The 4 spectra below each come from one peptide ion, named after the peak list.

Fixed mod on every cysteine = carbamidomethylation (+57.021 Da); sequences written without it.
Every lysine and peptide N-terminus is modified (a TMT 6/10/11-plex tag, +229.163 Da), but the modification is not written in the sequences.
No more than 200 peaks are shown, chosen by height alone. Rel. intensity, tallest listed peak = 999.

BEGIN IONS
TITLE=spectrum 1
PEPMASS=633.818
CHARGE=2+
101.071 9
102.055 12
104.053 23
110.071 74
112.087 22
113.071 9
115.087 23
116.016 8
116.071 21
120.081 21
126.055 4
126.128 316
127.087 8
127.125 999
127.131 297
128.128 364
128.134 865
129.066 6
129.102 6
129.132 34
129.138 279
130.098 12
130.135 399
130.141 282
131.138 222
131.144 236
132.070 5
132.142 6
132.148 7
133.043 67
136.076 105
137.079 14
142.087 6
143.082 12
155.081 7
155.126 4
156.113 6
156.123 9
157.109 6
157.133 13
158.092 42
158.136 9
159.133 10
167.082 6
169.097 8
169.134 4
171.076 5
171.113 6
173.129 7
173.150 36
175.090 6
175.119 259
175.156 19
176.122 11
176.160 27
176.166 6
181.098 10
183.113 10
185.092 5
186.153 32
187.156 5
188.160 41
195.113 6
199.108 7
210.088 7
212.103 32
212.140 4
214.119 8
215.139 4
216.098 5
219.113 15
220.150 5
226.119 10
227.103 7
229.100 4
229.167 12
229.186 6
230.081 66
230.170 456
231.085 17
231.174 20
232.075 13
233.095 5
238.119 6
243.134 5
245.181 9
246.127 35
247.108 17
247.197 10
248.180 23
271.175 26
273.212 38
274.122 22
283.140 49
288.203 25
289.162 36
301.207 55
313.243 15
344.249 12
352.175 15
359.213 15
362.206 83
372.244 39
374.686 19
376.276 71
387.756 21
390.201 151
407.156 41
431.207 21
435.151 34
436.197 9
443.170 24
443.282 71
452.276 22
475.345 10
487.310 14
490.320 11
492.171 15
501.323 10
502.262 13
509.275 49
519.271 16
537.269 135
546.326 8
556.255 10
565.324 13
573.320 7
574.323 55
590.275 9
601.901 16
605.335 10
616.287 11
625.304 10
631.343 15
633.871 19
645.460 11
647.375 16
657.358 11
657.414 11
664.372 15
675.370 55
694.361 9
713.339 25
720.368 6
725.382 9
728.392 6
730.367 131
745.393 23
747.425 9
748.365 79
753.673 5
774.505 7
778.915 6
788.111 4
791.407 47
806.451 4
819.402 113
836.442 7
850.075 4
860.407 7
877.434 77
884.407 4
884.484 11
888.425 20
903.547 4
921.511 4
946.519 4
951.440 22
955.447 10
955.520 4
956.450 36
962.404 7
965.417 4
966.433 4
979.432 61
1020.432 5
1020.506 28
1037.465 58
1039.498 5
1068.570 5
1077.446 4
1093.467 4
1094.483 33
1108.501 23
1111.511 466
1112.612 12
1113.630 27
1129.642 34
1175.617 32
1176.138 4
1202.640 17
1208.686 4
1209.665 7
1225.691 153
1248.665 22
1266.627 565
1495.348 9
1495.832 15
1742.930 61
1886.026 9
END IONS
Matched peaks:
* 175.119 = y1
* 288.203 = y2
* 519.271 = y4
* 730.367 = y6
* 877.434 = y7
* 390.201 = b1
* 537.269 = b2
* 748.365 = b4
* 819.402 = b5
* 979.432 = b6
* 157.109 = y1-H2O
* 158.092 = y1-NH3
* 271.175 = y2-NH3
* 431.207 = y3-NH3
* 616.287 = y5-NH3
* 713.339 = y6-NH3
* 860.407 = y7-NH3
* 962.404 = b6-NH3
* 362.206 = a1
* 509.275 = a2
* 720.368 = a4
* 791.407 = a5
* 951.440 = a6
* 625.304 = p-NH3²⁺
* 1266.627 = p
* 283.140 = int PNA
* 443.170 = int PNAC
* 556.255 = int PNACI
* 112.087 = Imm-R-NH3
* 120.081 = Imm-F
* 133.043 = Imm-C(cam)
* 230.170 = tag ion
* 126.128 = reporter ion
* 127.125 = reporter ion
* 127.131 = reporter ion
* 128.128 = reporter ion
* 128.134 = reporter ion
* 129.132 = reporter ion
* 129.138 = reporter ion
* 130.135 = reporter ion
* 130.141 = reporter ion
* 131.138 = reporter ion
* 131.144 = reporter ion
* 132.142 = reporter ion isotope
* 132.148 = reporter ion isotope
* 176.122 = y1 isotope
* 231.174 = tag ion isotope
Proposed peptide: CFPNACIR
Confidence: high
Other possibilities: nothing close
Mods: only the fixed ones
Chemical formula: C51[13C]4H88N15[15N]O14S2
Theoretical neutral mass: 1265.6212 Da
Organism: Homo sapiens
Observed mass: 1265.621 Da
Order not shown by the fragments: P3-N4

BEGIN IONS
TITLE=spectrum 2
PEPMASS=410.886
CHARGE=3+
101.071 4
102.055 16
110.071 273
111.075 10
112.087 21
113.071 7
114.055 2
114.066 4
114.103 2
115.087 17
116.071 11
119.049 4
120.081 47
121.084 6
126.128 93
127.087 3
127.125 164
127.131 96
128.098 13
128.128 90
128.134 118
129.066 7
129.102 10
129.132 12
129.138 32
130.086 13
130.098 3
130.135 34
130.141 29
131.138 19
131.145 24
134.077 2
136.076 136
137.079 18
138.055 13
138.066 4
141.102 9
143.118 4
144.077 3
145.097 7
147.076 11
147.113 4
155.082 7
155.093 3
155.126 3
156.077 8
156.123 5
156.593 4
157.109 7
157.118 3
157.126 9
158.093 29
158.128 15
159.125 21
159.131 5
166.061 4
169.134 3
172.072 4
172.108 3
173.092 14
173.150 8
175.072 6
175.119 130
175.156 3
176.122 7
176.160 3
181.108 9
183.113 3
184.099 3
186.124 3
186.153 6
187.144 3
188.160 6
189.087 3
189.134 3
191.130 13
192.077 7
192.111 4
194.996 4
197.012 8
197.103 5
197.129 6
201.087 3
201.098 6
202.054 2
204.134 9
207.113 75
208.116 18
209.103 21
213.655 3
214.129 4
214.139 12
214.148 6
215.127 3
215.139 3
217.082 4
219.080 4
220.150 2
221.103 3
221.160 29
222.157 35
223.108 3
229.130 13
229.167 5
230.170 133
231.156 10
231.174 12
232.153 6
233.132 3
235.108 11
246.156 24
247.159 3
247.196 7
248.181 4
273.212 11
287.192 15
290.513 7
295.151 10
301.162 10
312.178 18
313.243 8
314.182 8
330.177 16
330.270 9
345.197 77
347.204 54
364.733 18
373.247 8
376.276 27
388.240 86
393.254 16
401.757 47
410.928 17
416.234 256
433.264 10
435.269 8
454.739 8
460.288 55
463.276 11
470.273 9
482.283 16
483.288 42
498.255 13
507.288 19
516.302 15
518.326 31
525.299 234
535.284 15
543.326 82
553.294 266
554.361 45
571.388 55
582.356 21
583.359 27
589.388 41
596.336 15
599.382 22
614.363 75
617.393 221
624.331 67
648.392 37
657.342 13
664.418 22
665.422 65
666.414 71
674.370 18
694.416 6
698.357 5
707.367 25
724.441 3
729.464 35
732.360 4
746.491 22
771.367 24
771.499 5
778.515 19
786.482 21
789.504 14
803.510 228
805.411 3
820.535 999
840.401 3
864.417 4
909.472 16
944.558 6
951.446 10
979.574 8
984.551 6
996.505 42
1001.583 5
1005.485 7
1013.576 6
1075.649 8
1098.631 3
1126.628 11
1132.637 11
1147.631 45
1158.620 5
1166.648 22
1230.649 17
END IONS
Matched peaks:
* 175.119 = y1
* 246.156 = y2
* 347.204 = y3
* 460.288 = y4
* 287.192 = b1
* 416.234 = b2
* 553.294 = b3
* 624.331 = b4
* 771.367 = b5
* 157.109 = y1-H2O
* 158.093 = y1-NH3
* 229.130 = y2-NH3
* 330.177 = y3-NH3
* 543.326 = y5-CH4SO
* 614.363 = y6-CH4SO
* 535.284 = b3-H2O
* 707.367 = b5-CH4SO
* 388.240 = a2
* 525.299 = a3
* 596.336 = a4
* 1230.649 = p
* 102.055 = Imm-E
* 110.071 = Imm-H
* 112.087 = Imm-R-NH3
* 230.170 = tag ion
* 126.128 = reporter ion
* 127.125 = reporter ion
* 127.131 = reporter ion
* 128.128 = reporter ion
* 128.134 = reporter ion
* 129.132 = reporter ion
* 129.138 = reporter ion
* 130.135 = reporter ion
* 130.141 = reporter ion
* 131.138 = reporter ion
* 131.145 = reporter ion
* 111.075 = Imm-H isotope
* 176.122 = y1 isotope
* 231.174 = tag ion isotope
* 247.159 = y2 isotope
Proposed peptide: GEHAM[Oxidation]ITAR
Confidence: high
Other possibilities: nothing close
Mods: oxidation on M5
Chemical formula: C48[13C]4H88N15[15N]O16S
Theoretical neutral mass: 1229.6389 Da
Organism: Homo sapiens
Observed mass: 1229.636 Da
Order not shown by the fragments: none

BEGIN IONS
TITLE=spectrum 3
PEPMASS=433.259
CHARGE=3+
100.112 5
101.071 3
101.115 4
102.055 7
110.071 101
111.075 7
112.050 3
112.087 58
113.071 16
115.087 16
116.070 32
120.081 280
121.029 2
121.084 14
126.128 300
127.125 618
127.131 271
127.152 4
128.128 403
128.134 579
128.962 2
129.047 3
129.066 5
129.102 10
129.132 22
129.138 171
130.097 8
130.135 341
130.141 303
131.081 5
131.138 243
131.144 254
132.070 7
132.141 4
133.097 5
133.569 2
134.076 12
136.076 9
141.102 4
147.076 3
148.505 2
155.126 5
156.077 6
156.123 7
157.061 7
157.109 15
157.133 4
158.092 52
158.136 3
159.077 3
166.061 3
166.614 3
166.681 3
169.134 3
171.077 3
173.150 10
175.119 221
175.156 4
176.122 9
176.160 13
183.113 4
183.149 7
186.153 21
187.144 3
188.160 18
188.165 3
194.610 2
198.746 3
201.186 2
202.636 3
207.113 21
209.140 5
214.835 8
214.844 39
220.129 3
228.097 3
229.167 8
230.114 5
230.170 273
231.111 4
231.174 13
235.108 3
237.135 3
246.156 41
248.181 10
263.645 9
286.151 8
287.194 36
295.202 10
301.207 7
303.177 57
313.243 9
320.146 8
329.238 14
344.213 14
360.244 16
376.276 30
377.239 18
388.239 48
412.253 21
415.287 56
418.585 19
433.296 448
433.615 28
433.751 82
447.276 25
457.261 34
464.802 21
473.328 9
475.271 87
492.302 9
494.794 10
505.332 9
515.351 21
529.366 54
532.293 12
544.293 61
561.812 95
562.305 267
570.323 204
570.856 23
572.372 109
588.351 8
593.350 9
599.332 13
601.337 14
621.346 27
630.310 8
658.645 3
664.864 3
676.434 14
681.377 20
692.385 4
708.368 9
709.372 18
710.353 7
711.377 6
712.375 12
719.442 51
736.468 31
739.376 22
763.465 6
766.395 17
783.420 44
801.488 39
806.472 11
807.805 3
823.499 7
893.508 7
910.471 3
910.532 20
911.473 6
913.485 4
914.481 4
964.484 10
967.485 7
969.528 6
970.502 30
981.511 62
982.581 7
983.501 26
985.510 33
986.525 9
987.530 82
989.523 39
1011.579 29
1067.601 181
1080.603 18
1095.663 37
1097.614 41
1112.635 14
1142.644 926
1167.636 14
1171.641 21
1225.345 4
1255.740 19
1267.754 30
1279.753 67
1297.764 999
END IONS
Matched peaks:
* 175.119 = y1
* 295.202 = y3²⁺
* 736.468 = y4
* 823.499 = y5
* 412.253 = y5²⁺
* 910.532 = y6
* 1011.579 = y7
* 287.194 = b1
* 388.239 = b2
* 475.271 = b3
* 562.305 = b4
* 709.372 = b5
* 766.395 = b6
* 157.109 = y1-H2O
* 158.092 = y1-NH3
* 515.351 = y2-NH3
* 572.372 = y3-NH3
* 719.442 = y4-NH3
* 806.472 = y5-NH3
* 893.508 = y6-NH3
* 457.261 = b3-H2O
* 544.293 = b4-H2O
* 360.244 = a2
* 447.276 = a3
* 681.377 = a5
* 1297.764 = p
* 112.087 = Imm-R-NH3
* 120.081 = Imm-F
* 230.170 = tag ion
* 126.128 = reporter ion
* 127.125 = reporter ion
* 127.131 = reporter ion
* 128.128 = reporter ion
* 128.134 = reporter ion
* 129.132 = reporter ion
* 129.138 = reporter ion
* 130.135 = reporter ion
* 130.141 = reporter ion
* 131.138 = reporter ion
* 131.144 = reporter ion
* 121.084 = Imm-F isotope
* 132.141 = reporter ion isotope
* 176.122 = y1 isotope
* 231.174 = tag ion isotope
Proposed peptide: GTSSFGKR
Confidence: high
Other possibilities: nothing close
Mods: only the fixed ones
Chemical formula: C51[13C]8H98N14[15N]2O16
Theoretical neutral mass: 1296.7556 Da
Organism: Homo sapiens
Observed mass: 1296.755 Da
Order not shown by the fragments: none

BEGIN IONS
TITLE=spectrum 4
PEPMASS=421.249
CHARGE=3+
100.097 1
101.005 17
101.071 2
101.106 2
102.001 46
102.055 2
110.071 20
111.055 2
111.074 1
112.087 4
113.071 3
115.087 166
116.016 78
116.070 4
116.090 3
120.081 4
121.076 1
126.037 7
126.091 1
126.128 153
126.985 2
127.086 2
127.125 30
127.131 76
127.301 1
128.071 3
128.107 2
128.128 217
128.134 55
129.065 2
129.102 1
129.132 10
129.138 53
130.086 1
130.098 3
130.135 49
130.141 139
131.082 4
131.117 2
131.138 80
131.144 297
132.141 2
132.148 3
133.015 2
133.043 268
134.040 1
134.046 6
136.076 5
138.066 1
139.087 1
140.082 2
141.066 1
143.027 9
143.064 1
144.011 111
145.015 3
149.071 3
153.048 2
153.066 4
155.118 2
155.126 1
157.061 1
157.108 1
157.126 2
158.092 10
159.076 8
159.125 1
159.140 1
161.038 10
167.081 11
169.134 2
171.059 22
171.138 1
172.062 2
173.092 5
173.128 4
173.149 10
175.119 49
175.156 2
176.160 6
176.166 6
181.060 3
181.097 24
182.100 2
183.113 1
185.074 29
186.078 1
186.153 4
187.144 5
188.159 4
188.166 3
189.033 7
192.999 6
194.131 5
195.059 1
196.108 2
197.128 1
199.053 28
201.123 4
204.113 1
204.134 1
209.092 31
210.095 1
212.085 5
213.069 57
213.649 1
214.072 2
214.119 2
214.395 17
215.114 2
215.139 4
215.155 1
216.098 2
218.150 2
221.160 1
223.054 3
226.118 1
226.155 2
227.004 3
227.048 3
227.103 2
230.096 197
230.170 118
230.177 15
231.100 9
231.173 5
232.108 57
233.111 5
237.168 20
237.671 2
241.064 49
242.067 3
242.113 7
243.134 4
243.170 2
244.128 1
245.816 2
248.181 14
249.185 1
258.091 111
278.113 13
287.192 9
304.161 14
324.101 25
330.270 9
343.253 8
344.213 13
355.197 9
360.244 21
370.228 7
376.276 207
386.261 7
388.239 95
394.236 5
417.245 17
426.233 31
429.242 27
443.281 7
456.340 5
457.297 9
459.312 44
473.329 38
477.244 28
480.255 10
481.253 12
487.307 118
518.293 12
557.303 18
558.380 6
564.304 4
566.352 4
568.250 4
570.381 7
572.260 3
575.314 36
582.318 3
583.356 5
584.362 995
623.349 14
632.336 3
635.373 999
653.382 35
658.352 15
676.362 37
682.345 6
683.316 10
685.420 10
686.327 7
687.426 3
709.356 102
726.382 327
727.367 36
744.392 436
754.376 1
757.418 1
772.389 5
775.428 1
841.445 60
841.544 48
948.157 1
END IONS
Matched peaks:
* 175.119 = y1
* 304.161 = y2
* 417.245 = y3
* 518.293 = y4
* 575.314 = y5
* 676.362 = y6
* 775.428 = y7
* 287.192 = b1
* 388.239 = b2
* 487.307 = b3
* 687.426 = b5
* 157.108 = y1-H2O
* 158.092 = y1-NH3
* 557.303 = y5-H2O
* 658.352 = y6-H2O
* 757.418 = y7-H2O
* 429.242 = y8-NH3²⁺
* 370.228 = b2-H2O
* 360.244 = a2
* 459.312 = a3
* 102.055 = Imm-E
* 112.087 = Imm-R-NH3
* 230.170 = tag ion
* 126.128 = reporter ion
* 127.125 = reporter ion
* 127.131 = reporter ion
* 128.128 = reporter ion
* 128.134 = reporter ion
* 129.132 = reporter ion
* 129.138 = reporter ion
* 130.135 = reporter ion
* 130.141 = reporter ion
* 131.138 = reporter ion
* 131.144 = reporter ion
* 132.141 = reporter ion isotope
* 132.148 = reporter ion isotope
* 231.173 = tag ion isotope
Proposed peptide: GTVVTGTLER
Confidence: fairly high
Other possibilities: nothing close
Mods: only the fixed ones
Chemical formula: C51[13C]4H97N14[15N]O18
Theoretical neutral mass: 1260.7241 Da
Organism: Homo sapiens
Observed mass: 1260.725 Da
Order not shown by the fragments: none

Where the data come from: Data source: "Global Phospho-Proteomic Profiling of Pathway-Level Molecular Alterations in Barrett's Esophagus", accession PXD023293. The sample under study is from Homo sapiens. Digestion protease: trypsin. Acquisition was done on Q Exactive HF-X. Charge deconvolution was applied to those fragments whose charge was readable.